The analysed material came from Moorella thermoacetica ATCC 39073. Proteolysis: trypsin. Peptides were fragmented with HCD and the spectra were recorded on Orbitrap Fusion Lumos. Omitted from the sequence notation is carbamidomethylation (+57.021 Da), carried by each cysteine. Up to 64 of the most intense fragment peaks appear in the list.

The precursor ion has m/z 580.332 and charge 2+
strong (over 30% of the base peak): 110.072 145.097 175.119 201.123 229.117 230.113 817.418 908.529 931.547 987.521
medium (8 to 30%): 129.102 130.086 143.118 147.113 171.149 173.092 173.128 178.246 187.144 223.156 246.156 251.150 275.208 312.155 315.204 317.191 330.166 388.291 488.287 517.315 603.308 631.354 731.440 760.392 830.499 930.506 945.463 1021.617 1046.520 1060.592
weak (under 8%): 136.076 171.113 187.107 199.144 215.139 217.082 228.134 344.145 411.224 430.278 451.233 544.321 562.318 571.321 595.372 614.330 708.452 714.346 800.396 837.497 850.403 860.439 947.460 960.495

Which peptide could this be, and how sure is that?
VETVVDEIKK
Certainty: near certain, 99%

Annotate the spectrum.
129.102 [y1-H2O], 130.086 [y1-NH3], 147.113 [y1], 201.123 [a2], 229.117 [b2], 275.208 [y2], 312.155 [b3-H2O], 330.166 [b3], 344.145 [int VDE], 388.291 [y3], 411.224 [b4-H2O], 830.499 [y7], 931.547 [y8], 1060.592 [y9]

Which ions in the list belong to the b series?
b2 and b3.

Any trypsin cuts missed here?
1 missed, following K9.

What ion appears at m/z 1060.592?
Ion: y9. m/z: 1060.592. Corresponds to the last 9 residues (ETVVDEIKK), charge 1+.

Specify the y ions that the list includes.
y1, y2, y3, y7, y8 and y9.